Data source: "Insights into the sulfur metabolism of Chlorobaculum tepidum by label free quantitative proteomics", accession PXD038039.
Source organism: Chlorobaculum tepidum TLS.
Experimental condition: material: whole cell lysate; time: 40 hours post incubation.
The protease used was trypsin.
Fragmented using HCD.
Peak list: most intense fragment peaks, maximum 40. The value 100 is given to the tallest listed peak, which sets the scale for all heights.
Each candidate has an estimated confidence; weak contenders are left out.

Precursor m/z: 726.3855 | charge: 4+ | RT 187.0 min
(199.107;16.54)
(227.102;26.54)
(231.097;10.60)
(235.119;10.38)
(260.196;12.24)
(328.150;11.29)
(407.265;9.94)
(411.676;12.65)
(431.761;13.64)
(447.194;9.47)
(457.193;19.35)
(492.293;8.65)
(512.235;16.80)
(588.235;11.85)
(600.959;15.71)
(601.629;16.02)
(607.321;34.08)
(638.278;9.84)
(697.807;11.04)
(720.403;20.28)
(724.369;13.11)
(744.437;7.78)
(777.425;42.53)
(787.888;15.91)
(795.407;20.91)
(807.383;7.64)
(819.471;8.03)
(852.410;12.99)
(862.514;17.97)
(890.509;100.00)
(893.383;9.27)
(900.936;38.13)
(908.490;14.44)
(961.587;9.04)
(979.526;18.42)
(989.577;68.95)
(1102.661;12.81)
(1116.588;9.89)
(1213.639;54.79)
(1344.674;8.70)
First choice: AGLLHDIGLVLPETEMPHALAGMEFLK (0.99)
Chemical formula: C132H212N32O37S2 | Share of listed intensity explained: 85% | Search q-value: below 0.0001 | Protein match: Ribonuclease Y (rny, Q8KEF5) | Species: Chlorobaculum tepidum | Measured neutral mass: 2901.513 Da | Stretches of unproven order: A1-H5, T14-E15, G22-E24, L26-K27
Interpreted peaks:
(199.107;16.54) = int(PE-CO)
(227.102;26.54) = int(PE)
(231.097;10.60) = int(ET)
(235.119;10.38) = int(PH)
(260.196;12.24) = y2
(328.150;11.29) = int(PET)
(407.265;9.94) = y3
(411.676;12.65) = n/a
(431.761;13.64) = n/a
(447.194;9.47) = n/a
(457.193;19.35) = int(PETE)
(492.293;8.65) = b5
(512.235;16.80) = n/a
(588.235;11.85) = int(PETEM)
(600.959;15.71) = y16 3+
(601.629;16.02) = n/a
(607.321;34.08) = b6
(638.278;9.84) = n/a
(697.807;11.04) = n/a
(720.403;20.28) = b7
(724.369;13.11) = y6
(744.437;7.78) = n/a
(777.425;42.53) = b8
(787.888;15.91) = y14 2+
(795.407;20.91) = y7
(807.383;7.64) = n/a
(819.471;8.03) = n/a
(852.410;12.99) = y15 2+
(862.514;17.97) = a9
(890.509;100.00) = b9
(893.383;9.27) = n/a
(900.936;38.13) = y16 2+
(908.490;14.44) = y8
(961.587;9.04) = a10
(979.526;18.42) = y9
(989.577;68.95) = b10
(1102.661;12.81) = b11
(1116.588;9.89) = y10
(1213.639;54.79) = y11
(1344.674;8.70) = y12